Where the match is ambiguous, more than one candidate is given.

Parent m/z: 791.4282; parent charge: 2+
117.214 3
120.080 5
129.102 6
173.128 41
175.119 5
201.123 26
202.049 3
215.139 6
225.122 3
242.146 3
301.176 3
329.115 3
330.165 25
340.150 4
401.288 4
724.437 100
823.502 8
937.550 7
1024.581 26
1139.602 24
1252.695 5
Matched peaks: y1 at 175.119, y3 at 401.288, y6 at 724.437, y7 at 823.502, y8 at 937.550, y9 at 1024.581, y10 at 1139.602, y11 at 1252.695, b2 at 201.123, b3 at 330.165, a2 at 173.128
First choice: SIEIDSNVPPEILR (secure, 99%)
Modifications: none
Share of listed intensity explained: 87%
Bond coverage: 9 of 13
Protein: ATP-dependent protease ATPase subunit HslU (hslU, O25254)
Protein positions: 182-195
Precursor neutral mass: 1580.842 Da
Stretches of unproven order: S1-I2, P9-E11

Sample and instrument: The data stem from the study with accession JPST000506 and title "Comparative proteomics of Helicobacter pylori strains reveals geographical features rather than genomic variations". Experimental condition: organism: Helicobacter pylori. Protein cleavage by trypsin.